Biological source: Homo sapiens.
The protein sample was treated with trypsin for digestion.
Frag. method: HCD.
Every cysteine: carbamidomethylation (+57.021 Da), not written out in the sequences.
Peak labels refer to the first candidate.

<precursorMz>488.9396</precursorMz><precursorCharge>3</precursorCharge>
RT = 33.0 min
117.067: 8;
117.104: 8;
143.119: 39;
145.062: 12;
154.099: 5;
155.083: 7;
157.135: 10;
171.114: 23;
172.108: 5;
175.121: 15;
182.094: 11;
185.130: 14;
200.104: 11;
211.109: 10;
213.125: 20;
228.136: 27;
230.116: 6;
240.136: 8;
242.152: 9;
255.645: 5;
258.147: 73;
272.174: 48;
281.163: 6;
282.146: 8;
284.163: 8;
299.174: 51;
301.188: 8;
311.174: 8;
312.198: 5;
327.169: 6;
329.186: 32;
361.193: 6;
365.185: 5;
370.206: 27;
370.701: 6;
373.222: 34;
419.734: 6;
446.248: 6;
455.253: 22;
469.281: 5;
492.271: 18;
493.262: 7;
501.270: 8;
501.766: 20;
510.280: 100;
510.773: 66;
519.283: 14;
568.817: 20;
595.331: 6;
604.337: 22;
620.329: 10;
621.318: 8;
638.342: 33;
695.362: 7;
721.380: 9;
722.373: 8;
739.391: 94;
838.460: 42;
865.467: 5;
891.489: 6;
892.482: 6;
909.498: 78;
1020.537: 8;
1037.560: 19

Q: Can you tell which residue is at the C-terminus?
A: It is arginine (R).

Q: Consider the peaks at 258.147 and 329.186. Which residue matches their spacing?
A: They sit 71.039 apart, and that matches alanine (A) (residue mass 71.037).

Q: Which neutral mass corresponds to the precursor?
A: Mass (neutral) 1463.797 Da, computed as (m/z − 1.00728) × 3.

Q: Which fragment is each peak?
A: {"175.121": "y1+ +R", "272.174": "y2+ +P", "373.222": "y3+ +T", "510.280": "y4+ +H", "255.645": "y4++", "638.342": "y5+ +Q", "739.391": "y6+ +T", "838.460": "y7+ +V", "419.734": "y7++", "909.498": "y8+ +A", "455.253": "y8++", "1037.560": "y9+ +Q", "519.283": "y9++", "568.817": "y10++ +V", "604.337": "y11++ +A", "145.062": "b2+ +SG", "258.147": "b3+ +L", "329.186": "b4+ +A", "492.271": "y4-H2O+", "620.329": "y5-H2O+", "621.318": "y5-NH3+", "721.380": "y6-H2O+", "361.193": "y6-H2O++", "891.489": "y8-H2O+", "446.248": "y8-H2O++", "1020.537": "y9-NH3+", "510.773": "y9-NH3++", "595.331": "y11-H2O++", "240.136": "b3-H2O+", "311.174": "b4-H2O+", "117.067": "a2+", "301.188": "a4+", "143.119": "internal GL-CO", "157.135": "internal LA-CO", "171.114": "internal GL", "172.108": "internal QA-CO", "185.130": "internal LA", "200.104": "internal QA", "228.136": "internal VQ", "230.116": "internal TQ", "242.152": "internal GLA", "299.174": "internal AVQ"}

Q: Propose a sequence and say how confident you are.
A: SGLAVQAVTQHTPR - 0.99

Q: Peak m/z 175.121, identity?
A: m/z 175.121 is y1+: the last residue (R), charge 1+.

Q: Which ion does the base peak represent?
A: m/z 510.280, ion y4+, the last 4 residues (HTPR), charge 1+.